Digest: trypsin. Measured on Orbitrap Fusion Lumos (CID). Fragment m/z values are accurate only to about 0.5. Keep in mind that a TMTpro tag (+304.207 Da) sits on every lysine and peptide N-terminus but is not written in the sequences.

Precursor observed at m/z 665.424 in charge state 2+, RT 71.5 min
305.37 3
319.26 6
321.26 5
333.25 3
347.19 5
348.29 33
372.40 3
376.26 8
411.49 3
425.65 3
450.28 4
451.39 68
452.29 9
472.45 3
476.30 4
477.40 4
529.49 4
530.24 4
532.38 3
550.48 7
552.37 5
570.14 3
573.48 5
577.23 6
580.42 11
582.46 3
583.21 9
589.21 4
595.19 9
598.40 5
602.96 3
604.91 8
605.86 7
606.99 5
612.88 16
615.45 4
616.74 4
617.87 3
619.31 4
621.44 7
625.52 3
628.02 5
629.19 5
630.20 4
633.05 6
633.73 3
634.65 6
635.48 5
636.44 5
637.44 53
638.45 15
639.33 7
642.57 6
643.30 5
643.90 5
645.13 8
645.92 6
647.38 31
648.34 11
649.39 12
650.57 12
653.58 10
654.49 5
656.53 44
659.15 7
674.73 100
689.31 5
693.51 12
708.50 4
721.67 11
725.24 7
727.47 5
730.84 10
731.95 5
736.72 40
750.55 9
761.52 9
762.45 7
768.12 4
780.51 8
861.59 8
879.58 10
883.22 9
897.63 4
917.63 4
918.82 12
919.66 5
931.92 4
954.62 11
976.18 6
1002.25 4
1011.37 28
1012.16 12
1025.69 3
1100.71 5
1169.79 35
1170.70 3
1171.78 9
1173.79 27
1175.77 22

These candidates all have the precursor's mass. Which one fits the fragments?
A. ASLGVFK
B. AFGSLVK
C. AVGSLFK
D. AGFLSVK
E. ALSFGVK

Answer: D

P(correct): 98%
Assignments:
y_1	451.39
y_3	637.44
precursor-18^2	656.53
a_1	348.29
y_3 13C	638.45
b_4	693.51
y_6	954.62
b_3	580.42
b_6	879.58
y_1 13C	452.29
y_4	750.55
b_5	780.51
b_1	376.26
b_6-18	861.59
y_2	550.48
a_3	552.37
y_5	897.63
y_2-18	532.38